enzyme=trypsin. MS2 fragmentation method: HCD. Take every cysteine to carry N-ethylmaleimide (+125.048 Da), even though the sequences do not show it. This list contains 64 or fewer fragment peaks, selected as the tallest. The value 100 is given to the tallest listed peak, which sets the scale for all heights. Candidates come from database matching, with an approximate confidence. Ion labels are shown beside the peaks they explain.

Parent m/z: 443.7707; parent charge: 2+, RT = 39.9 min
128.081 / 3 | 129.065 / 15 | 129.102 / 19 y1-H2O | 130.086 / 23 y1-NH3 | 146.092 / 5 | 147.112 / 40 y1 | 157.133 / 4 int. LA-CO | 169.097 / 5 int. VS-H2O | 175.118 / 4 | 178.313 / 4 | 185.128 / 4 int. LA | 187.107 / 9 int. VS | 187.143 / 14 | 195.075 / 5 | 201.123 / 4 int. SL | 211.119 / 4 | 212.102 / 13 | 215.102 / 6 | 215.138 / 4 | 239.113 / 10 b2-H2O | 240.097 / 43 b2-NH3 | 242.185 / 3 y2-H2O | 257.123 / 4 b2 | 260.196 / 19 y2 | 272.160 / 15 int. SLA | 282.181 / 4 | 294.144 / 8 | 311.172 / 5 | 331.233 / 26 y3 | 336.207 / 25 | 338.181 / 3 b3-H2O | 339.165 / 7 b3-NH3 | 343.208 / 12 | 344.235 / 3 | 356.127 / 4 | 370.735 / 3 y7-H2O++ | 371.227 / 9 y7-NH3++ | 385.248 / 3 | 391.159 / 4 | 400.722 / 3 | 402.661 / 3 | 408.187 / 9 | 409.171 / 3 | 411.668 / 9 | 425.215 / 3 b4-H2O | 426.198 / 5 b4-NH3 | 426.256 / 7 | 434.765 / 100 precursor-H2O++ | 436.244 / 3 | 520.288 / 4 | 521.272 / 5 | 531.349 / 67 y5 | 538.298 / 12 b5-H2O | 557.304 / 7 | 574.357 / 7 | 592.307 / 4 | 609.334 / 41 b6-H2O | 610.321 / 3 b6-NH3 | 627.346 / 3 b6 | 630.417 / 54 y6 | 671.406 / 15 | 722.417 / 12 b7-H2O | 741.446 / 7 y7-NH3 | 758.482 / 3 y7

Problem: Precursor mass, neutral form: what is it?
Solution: M = (m/z − 1.00728) × 2 = 885.527 Da.

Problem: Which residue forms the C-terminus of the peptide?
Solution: It is lysine (K).

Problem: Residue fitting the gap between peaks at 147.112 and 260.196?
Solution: The gap is 113.084, which matches leucine or isoleucine (L/I), residue mass 113.084.

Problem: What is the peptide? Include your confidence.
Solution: QQVSLAIK (high, 99%)

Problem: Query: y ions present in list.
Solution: y1, y2, y3, y5, y6 and y7.

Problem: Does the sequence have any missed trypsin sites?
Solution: It has none.